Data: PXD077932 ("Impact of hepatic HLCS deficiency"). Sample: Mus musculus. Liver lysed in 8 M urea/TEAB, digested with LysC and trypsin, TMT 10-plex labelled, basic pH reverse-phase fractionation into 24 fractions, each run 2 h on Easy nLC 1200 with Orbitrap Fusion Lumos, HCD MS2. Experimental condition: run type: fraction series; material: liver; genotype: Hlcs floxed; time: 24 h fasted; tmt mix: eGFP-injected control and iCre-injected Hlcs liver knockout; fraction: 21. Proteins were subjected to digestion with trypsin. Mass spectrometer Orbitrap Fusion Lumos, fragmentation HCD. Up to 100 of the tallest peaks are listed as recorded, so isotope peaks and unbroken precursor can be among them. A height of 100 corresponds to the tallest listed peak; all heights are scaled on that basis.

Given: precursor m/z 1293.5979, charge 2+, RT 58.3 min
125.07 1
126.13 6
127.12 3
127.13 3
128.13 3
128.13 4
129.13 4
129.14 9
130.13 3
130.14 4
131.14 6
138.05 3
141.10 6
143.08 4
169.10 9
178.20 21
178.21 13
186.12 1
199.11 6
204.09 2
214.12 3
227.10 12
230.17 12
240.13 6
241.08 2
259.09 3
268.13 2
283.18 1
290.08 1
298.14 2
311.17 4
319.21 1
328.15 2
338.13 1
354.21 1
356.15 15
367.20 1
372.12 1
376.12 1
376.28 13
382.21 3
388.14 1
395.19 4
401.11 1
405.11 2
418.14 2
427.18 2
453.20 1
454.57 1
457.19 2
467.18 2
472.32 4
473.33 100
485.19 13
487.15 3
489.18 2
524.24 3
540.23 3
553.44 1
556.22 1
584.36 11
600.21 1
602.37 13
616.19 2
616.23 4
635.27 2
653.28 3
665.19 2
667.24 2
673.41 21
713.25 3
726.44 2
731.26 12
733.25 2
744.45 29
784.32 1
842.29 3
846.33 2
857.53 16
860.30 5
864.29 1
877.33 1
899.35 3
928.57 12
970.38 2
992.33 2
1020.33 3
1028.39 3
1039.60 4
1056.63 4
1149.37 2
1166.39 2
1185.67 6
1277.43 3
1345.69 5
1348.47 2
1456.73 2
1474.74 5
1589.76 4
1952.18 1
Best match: AAAPAPEEEMDEC[Carbamidomethyl]EQALAAEPK[TMT6plex], probability 99%
Modifications: carbamidomethylation on C13 and a TMT 6/10/11-plex tag on K22; Molecular formula: C105[13C]4H173N26[15N]O41S2; Calculated monoisotopic mass: 2585.1828 Da; Precursor mass error: -0.6 ppm; Source protein: Elongation factor 1-gamma (Eef1g, Q9D8N0); Neutral mass: 2585.181 Da; Order not shown by the fragments: P6-M10
Fragment matches:
ion	m/z
y1	376.28
y2	473.33
y3	602.37
y4	673.41
y5	744.45
y6	857.53
y7	928.57
y8	1056.63
y9	1185.67
y10	1345.69
y11	1474.74
y12	1589.76
b2	143.08
b3	214.12
b4	311.17
b5	382.21
y3-H2O	584.36
y5-H2O	726.44
y8-NH3	1039.60
y11-H2O	1456.73
b2-H2O	125.07
a3	186.12
a4	283.18
a5	354.21
internal AP-CO	141.10
internal AP	169.10
internal PE-CO	199.11
internal PE	227.10
internal AAP	240.13
internal EE-H2O	241.08
internal EE	259.09
internal EC[Carbamidomethyl]	290.08
internal APE	298.14
internal PEE-H2O	338.13
internal PEE	356.15
internal EMD	376.12
internal EEE	388.14
internal PAPE	395.19
internal DEC[Carbamidomethyl]	405.11
internal C[Carbamidomethyl]EQ	418.14
internal APEE	427.18
internal PEEE	485.19
internal C[Carbamidomethyl]EQA	489.18
internal PAPEE	524.24
internal PEEEM	616.23
internal PAPEEE	653.28
internal PEEEMD	731.26
intact tag	230.17
tag reporter	126.13
tag reporter	127.12
tag reporter	127.13
tag reporter	128.13
tag reporter	128.13
tag reporter	129.13
tag reporter	129.14
tag reporter	130.13
tag reporter	130.14
tag reporter	131.14